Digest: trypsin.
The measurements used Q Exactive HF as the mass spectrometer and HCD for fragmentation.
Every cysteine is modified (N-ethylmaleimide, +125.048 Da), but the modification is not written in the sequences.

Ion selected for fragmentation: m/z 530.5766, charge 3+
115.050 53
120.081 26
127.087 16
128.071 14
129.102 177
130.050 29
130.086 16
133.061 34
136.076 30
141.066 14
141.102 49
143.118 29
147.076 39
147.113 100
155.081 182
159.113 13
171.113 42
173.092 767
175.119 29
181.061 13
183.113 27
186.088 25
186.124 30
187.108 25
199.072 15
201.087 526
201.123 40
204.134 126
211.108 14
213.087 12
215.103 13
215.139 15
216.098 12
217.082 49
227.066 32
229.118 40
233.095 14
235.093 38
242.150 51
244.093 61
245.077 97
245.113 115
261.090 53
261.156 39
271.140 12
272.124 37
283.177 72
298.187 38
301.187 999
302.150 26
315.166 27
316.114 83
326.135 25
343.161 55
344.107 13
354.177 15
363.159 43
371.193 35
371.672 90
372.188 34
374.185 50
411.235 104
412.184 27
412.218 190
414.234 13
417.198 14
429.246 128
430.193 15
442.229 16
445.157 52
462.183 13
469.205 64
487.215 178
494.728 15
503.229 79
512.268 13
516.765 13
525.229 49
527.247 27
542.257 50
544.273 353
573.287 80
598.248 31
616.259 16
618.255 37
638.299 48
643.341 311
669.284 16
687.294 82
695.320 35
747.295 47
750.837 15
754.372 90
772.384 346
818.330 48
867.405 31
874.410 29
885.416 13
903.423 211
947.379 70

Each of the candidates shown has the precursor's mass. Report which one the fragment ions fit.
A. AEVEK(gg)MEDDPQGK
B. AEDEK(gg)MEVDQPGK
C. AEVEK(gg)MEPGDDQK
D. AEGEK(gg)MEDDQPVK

Candidate B: AEDEK(gg)MEVDQPGK. Matched b and y ions stand at 6 for A, 16 for B, 3 for C and 3 for D.

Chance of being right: 99%
Explained peaks: internal-PG-CO 127.087, y1-H2O 129.102, y1-NH3 130.086, y1 147.113, internal-PG 155.081, a2 173.092, y2-H2O 186.124, y2-NH3 187.108, b2 201.087, internal-EV-CO 201.123, y2 204.134, internal-EV-H2O 211.108, internal-VD 215.103, internal-DQ-CO 216.098, internal-ED-CO 217.082, internal-ED-H2O 227.066, internal-EV 229.118, internal-ME-CO 233.095, internal-DQ 244.093, internal-ED 245.077, internal-ME 261.090, y3-H2O 283.177, y3 301.187, b3 316.114, internal-VDQ 343.161, internal-EK(gg)-H2O 354.177, internal-EK(gg) 372.188, internal-K(gg)M 374.185, y4-H2O 411.235, y4-NH3 412.218, y4 429.246, b4 445.157, internal-DEK(gg)-H2O 469.205, internal-DEK(gg) 487.215, internal-EK(gg)M 503.229, y5-NH3 527.247, y5 544.273, y9++ 573.287, internal-EDEK(gg) 616.259, internal-DEK(gg)M 618.255, y6 643.341, b5-H2O 669.284, b5 687.294, y11++ 695.320, y12-H2O++ 750.837, y7-H2O 754.372, y7 772.384, b6 818.330, y8-H2O 885.416, y8 903.423, b7 947.379